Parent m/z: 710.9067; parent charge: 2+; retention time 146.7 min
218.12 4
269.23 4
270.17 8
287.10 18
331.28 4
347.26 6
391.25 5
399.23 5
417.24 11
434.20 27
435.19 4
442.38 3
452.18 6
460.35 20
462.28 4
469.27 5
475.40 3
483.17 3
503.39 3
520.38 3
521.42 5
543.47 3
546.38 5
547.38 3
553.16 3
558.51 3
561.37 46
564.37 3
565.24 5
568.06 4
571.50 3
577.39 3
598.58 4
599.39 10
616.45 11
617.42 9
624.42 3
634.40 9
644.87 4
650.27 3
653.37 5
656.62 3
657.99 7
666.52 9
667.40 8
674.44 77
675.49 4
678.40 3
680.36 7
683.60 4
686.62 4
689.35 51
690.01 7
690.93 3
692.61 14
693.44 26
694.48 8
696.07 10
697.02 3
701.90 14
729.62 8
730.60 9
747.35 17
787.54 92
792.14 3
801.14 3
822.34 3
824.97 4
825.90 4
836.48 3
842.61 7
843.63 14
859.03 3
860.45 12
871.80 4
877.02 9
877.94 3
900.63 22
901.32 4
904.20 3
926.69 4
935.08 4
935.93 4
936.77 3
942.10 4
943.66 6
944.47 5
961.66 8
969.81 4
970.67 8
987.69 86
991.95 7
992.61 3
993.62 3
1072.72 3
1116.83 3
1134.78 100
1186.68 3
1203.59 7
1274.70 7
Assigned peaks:
m/z 218.12: y2 +AK
m/z 331.28: y3 +I
m/z 460.35: y4 +E
m/z 561.37: y5 +T
m/z 674.44: y6 +L
m/z 787.54: y7 +L
m/z 900.63: y8 +L
m/z 987.69: y9 +S
m/z 1134.78: y10 +F
m/z 287.10: b2 +DK(carb)
m/z 434.20: b3 +F
m/z 521.42: b4 +S
m/z 634.40: b5 +L
m/z 747.35: b6 +L
m/z 860.45: b7 +L
m/z 961.66: b8 +T
m/z 1274.70: b11 +EIA
m/z 970.67: y9-NH3
m/z 269.23: b2-H2O
m/z 270.17: b2-NH3
m/z 417.24: b3-NH3
m/z 616.45: b5-H2O
m/z 842.61: b7-H2O
m/z 943.66: b8-H2O
m/z 1186.68: b10-NH3
m/z 701.90: p-H2O++
m/z 435.19: b3 M+1
m/z 675.49: y6 M+1
Potential peptides: {"DK(carb)FSLLLTEIAK": 0.90}
Molecular formula: C65H109N15O20
Theoretical neutral mass: 1419.7973 Da
Explained intensity: 61%
Bond coverage: 10 of 11
From protein: UPF0111 protein YkaA (ykaA, O34454)
Neutral mass: 1419.799 Da

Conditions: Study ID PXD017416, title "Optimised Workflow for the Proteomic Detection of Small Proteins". The origin of the sample is Bacillus subtilis subsp. subtilis str. 168. Sample conditions: strain: 168 trp+; material: cells; extract: Lys-C digest; method: LTQ Orbitrap Elite, CID. Fragmented by CID. MS2 resolution: low (0.5 m/z tolerance).